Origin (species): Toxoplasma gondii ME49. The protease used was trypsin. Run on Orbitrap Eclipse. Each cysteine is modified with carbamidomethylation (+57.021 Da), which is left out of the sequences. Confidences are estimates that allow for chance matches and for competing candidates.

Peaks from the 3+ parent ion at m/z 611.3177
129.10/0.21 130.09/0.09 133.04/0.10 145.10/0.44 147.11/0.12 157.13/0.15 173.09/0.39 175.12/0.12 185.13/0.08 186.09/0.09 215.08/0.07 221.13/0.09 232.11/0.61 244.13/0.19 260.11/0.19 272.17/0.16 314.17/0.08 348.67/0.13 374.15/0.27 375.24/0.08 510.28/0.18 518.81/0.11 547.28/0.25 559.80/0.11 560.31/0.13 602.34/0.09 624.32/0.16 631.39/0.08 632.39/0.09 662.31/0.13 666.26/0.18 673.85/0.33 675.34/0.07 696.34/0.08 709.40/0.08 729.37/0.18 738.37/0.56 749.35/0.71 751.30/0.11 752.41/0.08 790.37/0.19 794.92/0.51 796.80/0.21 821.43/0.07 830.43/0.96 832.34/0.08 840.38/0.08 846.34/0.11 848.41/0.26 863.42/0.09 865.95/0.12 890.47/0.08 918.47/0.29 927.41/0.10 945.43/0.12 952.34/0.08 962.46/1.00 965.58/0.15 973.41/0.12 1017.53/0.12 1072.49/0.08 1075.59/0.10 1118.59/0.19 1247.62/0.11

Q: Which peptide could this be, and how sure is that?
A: {"TAALEVETVKDDEKQR": "99%"}

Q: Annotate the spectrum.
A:
175.12 → y1 +R
560.31 → y4 +EKQ
675.34 → y5 +D
790.37 → y6 +D
918.47 → y7 +K
1017.53 → y8 +V
1118.59 → y9 +T
559.80 → y9²⁺
1247.62 → y10 +E
624.32 → y10²⁺
673.85 → y11²⁺ +V
738.37 → y12²⁺ +E
794.92 → y13²⁺ +L
830.43 → y14²⁺ +A
865.95 → y15²⁺ +A
173.09 → b2 +TA
244.13 → b3 +A
729.37 → y12-H2O²⁺
821.43 → y14-H2O²⁺
145.10 → a2
157.13 → AL-CO internal
185.13 → AL internal
314.17 → ALE internal
Apparently also in the isolation window: CVNVSDGDSIR [z=2] - b2 260.11, b3 374.15, y3 375.24, y5 547.28, y6 662.31, y7 749.35, y8 848.41, y9 962.46